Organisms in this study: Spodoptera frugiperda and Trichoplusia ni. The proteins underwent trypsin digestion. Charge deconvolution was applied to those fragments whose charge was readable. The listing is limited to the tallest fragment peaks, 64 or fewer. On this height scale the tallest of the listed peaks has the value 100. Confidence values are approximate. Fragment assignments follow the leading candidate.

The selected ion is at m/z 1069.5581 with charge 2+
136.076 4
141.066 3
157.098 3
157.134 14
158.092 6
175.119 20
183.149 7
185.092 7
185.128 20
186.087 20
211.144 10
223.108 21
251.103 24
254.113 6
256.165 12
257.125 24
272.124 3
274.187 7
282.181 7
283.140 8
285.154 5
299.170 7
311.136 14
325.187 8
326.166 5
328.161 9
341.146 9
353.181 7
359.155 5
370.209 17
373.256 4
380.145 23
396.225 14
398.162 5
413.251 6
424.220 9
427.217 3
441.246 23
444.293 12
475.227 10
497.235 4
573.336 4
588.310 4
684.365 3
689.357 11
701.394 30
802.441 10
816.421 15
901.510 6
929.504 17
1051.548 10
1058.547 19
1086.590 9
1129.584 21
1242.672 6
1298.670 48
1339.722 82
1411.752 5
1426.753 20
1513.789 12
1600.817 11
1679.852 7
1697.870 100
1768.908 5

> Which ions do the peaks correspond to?
int(PS-CO) (157.098) | a2 (157.134) | y1-NH3 (158.092) | y1 (175.119) | int(PL-CO) (183.149) | int(PS) (185.092) | b2 (185.128) | int(AN) (186.087) | int(PL) (211.144) | int(PSS-H2O) (254.113) | b3 (256.165) | int(ANA) (257.125) | int(PSS) (272.124) | y2 (274.187) | int(PLA) (282.181) | int(NAP) (283.140) | int(LAN) (299.170) | b4-NH3 (353.181) | int(PSSS) (359.155) | b4 (370.209) | y3 (373.256) | a5 (413.251) | b5-NH3 (424.220) | b5 (441.246) | y4 (444.293) | y5 (573.336) | y6-NH3 (684.365) | y6 (701.394) | y7 (816.421) | y8 (929.504) | y9 (1058.547) | y10 (1129.584) | y11 (1242.672) | y12 (1339.722) | y13 (1426.753) | y14 (1513.789) | y15 (1600.817) | y16-H2O (1679.852) | y16 (1697.870) | y17 (1768.908)

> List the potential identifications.
- ALANAPSSSPLAEIDQEAVVR	secure

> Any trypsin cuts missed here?
Missed cleavages: none.